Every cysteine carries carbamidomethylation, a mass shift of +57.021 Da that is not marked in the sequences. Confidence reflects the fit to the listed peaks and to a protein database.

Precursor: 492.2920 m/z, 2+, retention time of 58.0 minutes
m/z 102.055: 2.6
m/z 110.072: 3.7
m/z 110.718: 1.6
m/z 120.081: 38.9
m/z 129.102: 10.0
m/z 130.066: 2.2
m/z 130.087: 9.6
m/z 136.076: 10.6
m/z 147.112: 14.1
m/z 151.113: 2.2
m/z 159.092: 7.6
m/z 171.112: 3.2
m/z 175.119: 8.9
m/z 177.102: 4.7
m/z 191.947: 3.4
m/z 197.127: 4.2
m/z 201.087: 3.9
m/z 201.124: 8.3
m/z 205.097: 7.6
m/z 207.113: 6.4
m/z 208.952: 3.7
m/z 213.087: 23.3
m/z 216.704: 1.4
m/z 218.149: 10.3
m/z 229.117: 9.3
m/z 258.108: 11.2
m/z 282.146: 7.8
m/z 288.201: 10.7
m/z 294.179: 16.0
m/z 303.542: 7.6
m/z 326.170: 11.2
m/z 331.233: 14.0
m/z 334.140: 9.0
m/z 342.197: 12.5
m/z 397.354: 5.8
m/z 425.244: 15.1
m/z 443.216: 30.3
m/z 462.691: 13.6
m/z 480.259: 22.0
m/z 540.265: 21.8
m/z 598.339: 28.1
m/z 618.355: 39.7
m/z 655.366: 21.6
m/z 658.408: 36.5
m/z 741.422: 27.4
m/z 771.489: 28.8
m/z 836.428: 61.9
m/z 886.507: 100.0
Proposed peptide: PDLVDILAK, confident
Elemental formula: C45H78N10O14
Monoisotopic mass: 982.5699 Da
Bonds covered: 7 of 8
Protein match: AAA+ ATPase domain-containing protein (CHLRE_12g485800v5, A8IL08)
Measured neutral mass: 982.569 Da
Termini: one end was not made by the enzyme
Stretches of unproven order: P1-D2
Peak assignments: y1-H2O 129.102, y1-NH3 130.087, y1 147.112, y2-NH3 201.124, b2 213.087, y2 218.149, b3 326.170, y3 331.233, b4 425.244, b5 540.265, y6 658.408, y7 771.489

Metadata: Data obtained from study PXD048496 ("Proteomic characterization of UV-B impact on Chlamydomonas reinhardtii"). Species of origin: Chlamydomonas reinhardtii. The sample: material: cells, membrane-enriched pellet; treatment: UV-B; time: 16 h; medium: High Salt Medium. The protein sample was treated with trypsin for digestion. Instrument for these spectra: Q Exactive HF.